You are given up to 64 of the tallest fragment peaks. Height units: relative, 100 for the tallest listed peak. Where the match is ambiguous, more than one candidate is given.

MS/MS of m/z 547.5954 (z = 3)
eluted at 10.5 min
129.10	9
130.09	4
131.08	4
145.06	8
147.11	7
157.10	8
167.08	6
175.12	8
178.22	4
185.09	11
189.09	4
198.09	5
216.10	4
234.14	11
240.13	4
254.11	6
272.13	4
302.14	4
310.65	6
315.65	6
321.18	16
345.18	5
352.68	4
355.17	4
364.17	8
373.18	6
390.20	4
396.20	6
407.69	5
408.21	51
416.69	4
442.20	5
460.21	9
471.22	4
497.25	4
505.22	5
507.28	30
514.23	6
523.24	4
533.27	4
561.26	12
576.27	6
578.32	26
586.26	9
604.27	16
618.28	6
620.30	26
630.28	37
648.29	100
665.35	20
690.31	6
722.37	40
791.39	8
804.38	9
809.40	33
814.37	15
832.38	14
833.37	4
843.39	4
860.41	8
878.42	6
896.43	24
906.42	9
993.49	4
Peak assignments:
y1	147.11
y2	234.14
y3	321.18
y4	408.21
y5	507.28
y6	578.32
y7	665.35
y8	722.37
y9	809.40
y10	896.43
y11	993.49
y11++	497.25
b2	189.09
b3	345.18
b4	460.21
b5	561.26
b6	648.29
b7++	373.18
b8	832.38
b8++	416.69
y1-H2O	129.10
y1-NH3	130.09
y4-H2O	390.20
y8-H2O++	352.68
y9-H2O	791.39
y9-H2O++	396.20
y10-H2O	878.42
b4-H2O	442.20
b5-H2O++	272.13
b6-H2O	630.28
b6-H2O++	315.65
b7-H2O++	364.17
b8-H2O	814.37
b8-H2O++	407.69
b11-H2O++	523.24
a5	533.27
a6	620.30
SG internal	145.06
SP-CO internal	157.10
SP-H2O internal	167.08
SP internal	185.09
GSA-H2O internal	198.09
GSA internal	216.10
Sequence: TSRDTSPSSGSAVSSSK (prob. 0.99)
Matched intensity: 83%
Measured neutral mass: 1639.764 Da

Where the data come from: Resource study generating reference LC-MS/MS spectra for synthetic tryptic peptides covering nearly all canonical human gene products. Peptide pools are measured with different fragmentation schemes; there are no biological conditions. Peptide fragmentation: HCD. The peptides are synthetic standards.